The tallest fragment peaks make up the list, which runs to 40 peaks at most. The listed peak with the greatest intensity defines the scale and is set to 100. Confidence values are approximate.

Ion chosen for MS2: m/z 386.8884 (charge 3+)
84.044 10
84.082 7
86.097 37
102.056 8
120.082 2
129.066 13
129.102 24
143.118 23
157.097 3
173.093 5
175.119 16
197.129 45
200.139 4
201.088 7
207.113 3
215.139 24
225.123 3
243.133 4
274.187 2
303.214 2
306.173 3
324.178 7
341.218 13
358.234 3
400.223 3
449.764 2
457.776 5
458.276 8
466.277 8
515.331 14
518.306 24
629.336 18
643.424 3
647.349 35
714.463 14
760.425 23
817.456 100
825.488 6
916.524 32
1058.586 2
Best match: EIVGLESQKR
How sure: 0.99
Monoisotopic mass: 1157.6404 Da; Error: +2.5 ppm; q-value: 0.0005; Organism: Homo sapiens; Residues the ladder does not order: E1-I2, G4-L5, S7-Q8
Annotated peaks:
- immonium E-H2O, 84.04
- immonium K-NH3, 84.08
- immonium L/I, 86.10
- a(1), 102.06
- VG-CO internal, 129.10
- VG internal, 157.10
- y(1), 175.12
- a(2), 215.14
- b(2)-H2O, 225.12
- b(2), 243.13
- y(2), 303.21
- y(5)++, 324.18
- y(7)-H2O++, 400.22
- y(8)-H2O++, 449.76
- y(4), 518.31
- y(5)-H2O, 629.34
- y(5), 647.35
- y(7), 817.46
- y(8), 916.52

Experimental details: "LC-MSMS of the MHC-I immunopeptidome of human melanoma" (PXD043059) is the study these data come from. The origin of the sample is Homo sapiens. Conditions of this sample: extract: MHC class I immunoprecipitated peptides. The peptides were measured without protease digestion. Run on orbitrap.